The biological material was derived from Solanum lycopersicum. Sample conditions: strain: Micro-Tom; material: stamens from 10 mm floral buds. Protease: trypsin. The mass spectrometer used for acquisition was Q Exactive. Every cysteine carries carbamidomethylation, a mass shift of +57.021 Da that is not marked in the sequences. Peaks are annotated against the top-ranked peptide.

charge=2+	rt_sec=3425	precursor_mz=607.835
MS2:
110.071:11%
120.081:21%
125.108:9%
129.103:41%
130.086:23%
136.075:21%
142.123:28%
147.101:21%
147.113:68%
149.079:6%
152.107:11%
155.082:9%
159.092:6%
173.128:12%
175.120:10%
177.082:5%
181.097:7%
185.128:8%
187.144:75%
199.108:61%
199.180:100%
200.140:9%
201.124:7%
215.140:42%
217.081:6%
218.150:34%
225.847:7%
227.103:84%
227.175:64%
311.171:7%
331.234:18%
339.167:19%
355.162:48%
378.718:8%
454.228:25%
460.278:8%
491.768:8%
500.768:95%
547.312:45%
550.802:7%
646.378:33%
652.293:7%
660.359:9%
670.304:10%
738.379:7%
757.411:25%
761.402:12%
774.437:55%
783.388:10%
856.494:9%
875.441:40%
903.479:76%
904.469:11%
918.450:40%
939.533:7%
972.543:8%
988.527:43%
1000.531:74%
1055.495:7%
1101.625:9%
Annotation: y1-H2O at 129.103; y1-NH3 at 130.086; y1 at 147.113; int(TP-H2O) at 181.097; int(LA) at 185.128; a2 at 187.144; int(TP) at 199.108; y2-H2O at 200.140; y2-NH3 at 201.124; b2 at 215.140; int(SE) at 217.081; y2 at 218.150; int(PE) at 227.103; y3 at 331.234; int(PEQ) at 355.162; y7-H2O^2 at 378.718; int(PEQV) at 454.228; y4 at 460.278; y9-H2O^2 at 491.768; y9^2 at 500.768; y5 at 547.312; y6 at 646.378; int(PEQVSE) at 670.304; y7-NH3 at 757.411; y7 at 774.437; y8 at 903.479; y9 at 1000.531
Top hit: LTPEQVSELAK - very strong, 99%
Modifications: none | Molecular formula: C53H91N13O19 | Theoretical neutral mass: 1213.6554 Da | Share of listed intensity explained: 63% | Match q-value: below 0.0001 | Protein match: Inhibitor I9 domain-containing protein (K4D6R3) | Organism: Solanum lycopersicum | Observed mass: 1213.655 Da | Stretches of unproven order: L1-T2